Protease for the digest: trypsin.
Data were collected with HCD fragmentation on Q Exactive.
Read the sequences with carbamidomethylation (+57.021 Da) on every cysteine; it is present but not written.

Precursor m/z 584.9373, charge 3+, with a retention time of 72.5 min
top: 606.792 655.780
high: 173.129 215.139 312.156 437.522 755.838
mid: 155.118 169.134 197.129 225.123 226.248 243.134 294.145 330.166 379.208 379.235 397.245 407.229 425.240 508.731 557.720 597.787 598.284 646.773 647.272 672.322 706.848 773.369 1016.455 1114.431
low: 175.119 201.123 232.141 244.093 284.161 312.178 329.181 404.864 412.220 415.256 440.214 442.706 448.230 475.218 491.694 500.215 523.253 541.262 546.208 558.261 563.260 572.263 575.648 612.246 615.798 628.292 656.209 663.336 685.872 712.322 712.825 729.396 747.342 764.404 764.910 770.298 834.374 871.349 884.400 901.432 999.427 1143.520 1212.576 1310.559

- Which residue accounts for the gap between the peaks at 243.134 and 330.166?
  The gap is 87.032, which matches serine (S), residue mass 87.032.

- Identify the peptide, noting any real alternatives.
  ELSIPVDQTSHS(ph)FGR - 95%

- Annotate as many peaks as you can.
  175.12: y1
232.14: y2
379.21: y3
546.21: y4
770.30: y6
871.35: y7
1114.43: y9
557.72: y9^2+
1310.56: y11
655.78: y11^2+
712.32: y12^2+
475.22: y12^3+
755.84: y13^2+
243.13: b2
330.17: b3
448.23: y4-H3PO4
672.32: y6-H3PO4
773.37: y7-H3PO4
901.43: y8-H3PO4
491.69: y8-NH3^2+
1016.46: y9-H3PO4
508.73: y9-H3PO4^2+
558.26: y10-H3PO4^2+
1212.58: y11-H3PO4
606.79: y11-H3PO4^2+
646.77: y11-H2O^2+
647.27: y11-NH3^2+
663.34: y12-H3PO4^2+
706.85: y13-H3PO4^2+
225.12: b2-H2O
312.16: b3-H2O
425.24: b4-H2O
215.14: a2
169.13: int PV-CO
173.13: int LS-CO
197.13: int PV
201.12: int LS
244.09: int DQ
397.25: int SIPV
440.21: int PVDQ
541.26: int PVDQT
628.29: int PVDQTS
712.83: y12^2+ isotope